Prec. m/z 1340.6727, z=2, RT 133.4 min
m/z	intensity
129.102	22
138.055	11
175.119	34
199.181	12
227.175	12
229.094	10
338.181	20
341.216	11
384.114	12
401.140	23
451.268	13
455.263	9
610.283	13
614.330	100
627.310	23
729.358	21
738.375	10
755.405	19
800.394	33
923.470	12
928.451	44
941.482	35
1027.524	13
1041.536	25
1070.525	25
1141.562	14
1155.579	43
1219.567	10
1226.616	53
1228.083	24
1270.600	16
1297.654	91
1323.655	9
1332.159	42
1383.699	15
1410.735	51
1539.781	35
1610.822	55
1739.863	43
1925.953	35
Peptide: LLNNGDKWEAEIAANIQADYLYR - 99%
PTMs: none; Molecular formula: C120H182N32O38; Monoisotopic mass: 2679.3293 Da; Precursor error: +0.6 ppm; Share of listed intensity explained: 92%; Cleavages seen: 20 of 22; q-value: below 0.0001; Organism: Mus musculus; Precursor neutral mass: 2679.331 Da; Order not shown by the fragments: G5-D6
Fragment annotation: {"175.119": "y1", "199.181": "a2", "227.175": "b2", "229.094": "internal-NN", "338.181": "y2", "341.216": "b3", "401.140": "internal-NNGD", "451.268": "y3", "455.263": "b4", "610.283": "b6-NH3", "614.330": "y4", "627.310": "b6", "729.358": "y5", "738.375": "b7-NH3", "755.405": "b7", "800.394": "y6", "923.470": "b8-H2O", "928.451": "y7", "941.482": "b8", "1027.524": "y17²⁺", "1041.536": "y8", "1070.525": "b9", "1141.562": "b10", "1155.579": "y9", "1226.616": "y10", "1270.600": "b11", "1297.654": "y11", "1332.159": "prec-NH3²⁺", "1383.699": "b12", "1410.735": "y12", "1539.781": "y13", "1610.822": "y14", "1739.863": "y15", "1925.953": "y16"}

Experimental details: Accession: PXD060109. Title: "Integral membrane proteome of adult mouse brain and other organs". The sample comes from Mus musculus. Recorded for this sample: genotype: wild type; material: heart; extract: integral membrane fraction (carbonate-extracted); time: adult. The sample was digested using trypsin.